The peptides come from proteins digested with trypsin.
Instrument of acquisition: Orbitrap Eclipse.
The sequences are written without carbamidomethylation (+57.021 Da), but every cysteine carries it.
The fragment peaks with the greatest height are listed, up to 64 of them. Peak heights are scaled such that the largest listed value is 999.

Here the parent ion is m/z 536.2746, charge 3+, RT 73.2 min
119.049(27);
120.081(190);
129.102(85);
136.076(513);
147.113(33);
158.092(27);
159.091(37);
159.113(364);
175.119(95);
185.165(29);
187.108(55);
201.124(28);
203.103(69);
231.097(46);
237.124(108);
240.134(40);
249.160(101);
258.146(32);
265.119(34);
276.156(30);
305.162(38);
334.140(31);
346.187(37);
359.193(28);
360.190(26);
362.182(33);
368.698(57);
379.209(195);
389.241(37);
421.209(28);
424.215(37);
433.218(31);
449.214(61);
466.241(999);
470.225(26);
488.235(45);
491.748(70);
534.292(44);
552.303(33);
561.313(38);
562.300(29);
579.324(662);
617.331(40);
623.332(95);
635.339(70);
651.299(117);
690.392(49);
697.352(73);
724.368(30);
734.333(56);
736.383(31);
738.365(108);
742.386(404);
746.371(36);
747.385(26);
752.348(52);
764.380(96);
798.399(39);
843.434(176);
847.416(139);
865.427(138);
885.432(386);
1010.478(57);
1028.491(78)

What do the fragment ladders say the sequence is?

From precursor m/z 536.2746 and charge 3+, the neutral mass comes to 1605.802 Da.

For the y series, read from the C-terminus and start from water plus a proton (19.018):
y1 175.119: +156.101 = R
y3 379.209: +204.090 = possibly F + G
y4 466.241: +87.032 = S
y5 579.324: +113.083 = L/I
y6 742.386: +163.062 = Y
y7 843.434: +101.048 = T
Whole peptide (MH+) minus the last y ion: 763.38 = residues not identified by this step

For the b series, read from the N-terminus and start from a proton (1.007):
b2 231.097: +230.090 = possibly E + T, or M + V
b3 359.193: +128.096 = K
b4 488.235: +129.042 = E
b5 651.299: +163.064 = Y
b6 764.380: +113.081 = L/I
b7 865.427: +101.047 = T
b8 1028.491: +163.064 = Y

From these steps alone: <gap 230.090>KEYLTYLS<gap 204.090>R. L stands for leucine or isoleucine, which have the same mass.

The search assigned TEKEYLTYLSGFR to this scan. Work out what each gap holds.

- TE: calculated 230.090, observed 230.090
- GF: calculated 204.090, observed 204.090
Peptide mass: 1605.804 Da (calculated).

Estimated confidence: 0.99
Peak identities: 175.12: y1, 379.21: y3, 466.24: y4, 579.32: y5, 742.39: y6, 843.43: y7, 231.10: b2, 359.19: b3, 488.24: b4, 651.30: b5, 764.38: b6, 865.43: b7, 433.22: b7(2+), 1028.49: b8, 158.09: y1-NH3, 305.16: y2-NH3, 362.18: y3-NH3, 449.21: y4-NH3, 561.31: y5-H2O, 562.30: y5-NH3, 470.23: b4-H2O, 746.37: b6-H2O, 847.42: b7-H2O, 424.22: b7-H2O(2+), 1010.48: b8-H2O, 203.10: a2, 736.38: a6, 201.12: LS internal, 237.12: TY-CO internal, 240.13: EK-H2O internal, 258.15: EK internal, 265.12: TY internal, 421.21: KEY internal, 534.29: KEYL internal, 120.08: F immonium, 136.08: Y immonium